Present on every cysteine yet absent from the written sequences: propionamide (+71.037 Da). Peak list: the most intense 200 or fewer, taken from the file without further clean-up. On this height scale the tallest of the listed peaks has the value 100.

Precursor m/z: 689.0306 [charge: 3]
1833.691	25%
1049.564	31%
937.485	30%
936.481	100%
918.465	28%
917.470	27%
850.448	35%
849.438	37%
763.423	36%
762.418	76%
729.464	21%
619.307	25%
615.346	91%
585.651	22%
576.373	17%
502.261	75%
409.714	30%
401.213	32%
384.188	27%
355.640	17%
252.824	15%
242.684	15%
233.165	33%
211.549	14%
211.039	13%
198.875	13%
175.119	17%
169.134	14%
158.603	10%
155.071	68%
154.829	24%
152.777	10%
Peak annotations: 175.119 [y1 +R], 401.213 [y3 +PE], 502.261 [y4 +T], 615.346 [y5 +L], 762.418 [y6 +F], 849.438 [y7 +S], 936.481 [y8 +S], 1049.564 [y9 +L], 917.470 [b9], 384.188 [y3-NH3], 918.465 [y8-H2O], 233.165 [a2], 763.423 [y6 isotope], 850.448 [y7 isotope], 937.485 [y8 isotope]
Leading candidate: LFGASCPVAVLSSFLTPER
How sure: secure
Molecular formula: C94H149N23O27S | Error: -0.7 ppm | Bonds covered: 9 of 18 | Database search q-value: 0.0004 | From protein: Alpha-mannosidase 2C1 (MAN2C1, Q9NTJ4) | Stretches of unproven order: L1-A9, P17-E18

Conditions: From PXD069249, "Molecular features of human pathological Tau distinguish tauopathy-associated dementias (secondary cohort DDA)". Sample source (organism): Homo sapiens. Brain homogenised, sarkosyl-insoluble fraction isolated, FASP digestion with trypsin, C18 desalting; nanoLC (120 min gradient, C18) on Q Exactive, label-free DDA with HCD. Sample details: material: brain tissue, Brodmann area 39; extract: sarkosyl-insoluble fraction; clinical group: progressive supranuclear palsy. Proteolysis: trypsin. Acquired on Q Exactive HF with HCD.